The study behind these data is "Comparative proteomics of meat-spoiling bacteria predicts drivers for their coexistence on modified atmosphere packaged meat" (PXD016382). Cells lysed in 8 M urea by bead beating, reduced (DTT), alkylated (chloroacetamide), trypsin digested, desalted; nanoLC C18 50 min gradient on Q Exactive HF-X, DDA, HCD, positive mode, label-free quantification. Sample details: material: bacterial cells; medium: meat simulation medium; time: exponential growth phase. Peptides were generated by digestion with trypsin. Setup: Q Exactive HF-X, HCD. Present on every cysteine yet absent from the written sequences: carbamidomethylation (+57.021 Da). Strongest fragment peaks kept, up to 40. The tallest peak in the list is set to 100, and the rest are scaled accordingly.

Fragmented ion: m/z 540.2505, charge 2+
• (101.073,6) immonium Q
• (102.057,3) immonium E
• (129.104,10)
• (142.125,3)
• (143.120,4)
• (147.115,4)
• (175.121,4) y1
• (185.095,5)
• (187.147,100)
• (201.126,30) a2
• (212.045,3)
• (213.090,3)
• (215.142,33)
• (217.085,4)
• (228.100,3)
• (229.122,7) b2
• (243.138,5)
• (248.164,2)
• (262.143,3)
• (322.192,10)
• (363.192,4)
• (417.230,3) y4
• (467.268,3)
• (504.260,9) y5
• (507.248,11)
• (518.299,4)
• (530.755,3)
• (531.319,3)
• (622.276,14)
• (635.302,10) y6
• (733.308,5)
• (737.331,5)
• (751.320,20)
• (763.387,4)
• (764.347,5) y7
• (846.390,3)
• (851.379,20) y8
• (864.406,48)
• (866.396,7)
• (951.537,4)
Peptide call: DISEMSGGQR - very strong
PTMs: none
Chemical formula: C41H70N14O18S
Mass error: +14.0 ppm
Intensity explained: 23%
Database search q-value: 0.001
Protein's organism: Carnobacterium maltaromaticum
Order taken from the database: D1-I2, G7-Q9
Looks chimeric with: TIIEDGSTDK (2+), giving 147.115: y1; 215.142: b2; 262.143: y2; 363.192: y3; 507.248: y5; 622.276: y6; 751.320: y7; 864.406: y8